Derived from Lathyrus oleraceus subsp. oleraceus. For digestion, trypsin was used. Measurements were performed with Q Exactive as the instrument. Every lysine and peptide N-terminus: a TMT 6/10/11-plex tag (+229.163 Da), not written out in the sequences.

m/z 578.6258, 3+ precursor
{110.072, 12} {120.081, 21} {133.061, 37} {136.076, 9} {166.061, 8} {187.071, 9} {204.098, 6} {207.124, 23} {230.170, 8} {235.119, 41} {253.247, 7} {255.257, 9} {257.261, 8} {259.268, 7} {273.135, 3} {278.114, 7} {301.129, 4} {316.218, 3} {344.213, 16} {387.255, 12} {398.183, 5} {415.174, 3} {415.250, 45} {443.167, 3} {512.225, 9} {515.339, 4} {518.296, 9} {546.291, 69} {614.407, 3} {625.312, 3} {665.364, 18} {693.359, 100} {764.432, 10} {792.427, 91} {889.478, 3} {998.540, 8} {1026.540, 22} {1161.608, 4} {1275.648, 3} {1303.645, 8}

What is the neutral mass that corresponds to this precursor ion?
1732.856 Da, where the mass equals 3 times (m/z − 1.00728).

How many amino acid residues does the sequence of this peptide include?
13 residues in total.

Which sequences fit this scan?
NAMFVPHYNLNAN
Confidence: near certain
Competing matches: none found

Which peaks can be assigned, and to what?
133.06 is y1+, 204.10 is y2+, 344.21 is b1+, 415.25 is b2+, 546.29 is b3+, 693.36 is b4+, 792.43 is b5+, 889.48 is b6+, 1026.54 is b7+, 1303.65 is b9+, 187.07 is y2-NH3+, 316.22 is a1+, 387.26 is a2+, 518.30 is a3+, 665.36 is a4+, 764.43 is a5+, 998.54 is a7+, 1275.65 is a9+, 207.12 is int(PH-CO), 235.12 is int(PH), 273.14 is int(HY-CO), 278.11 is int(YN), 301.13 is int(HY), 398.18 is int(PHY), 415.17 is int(HYN), 512.23 is int(PHYN), 625.31 is int(PHYNL), 110.07 is imm H, 120.08 is imm F, 136.08 is imm Y, 230.17 is intact tag

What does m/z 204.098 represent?
The peak at m/z 204.098 belongs to y2+, i.e. the last 2 residues (AN), charge 1+.

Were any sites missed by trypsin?
Missed sites: 0.

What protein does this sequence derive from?
Legumin A2 (LEGA2, P15838, Pisum sativum), residues 392 to 404; it is shared, with other genes numbering 5.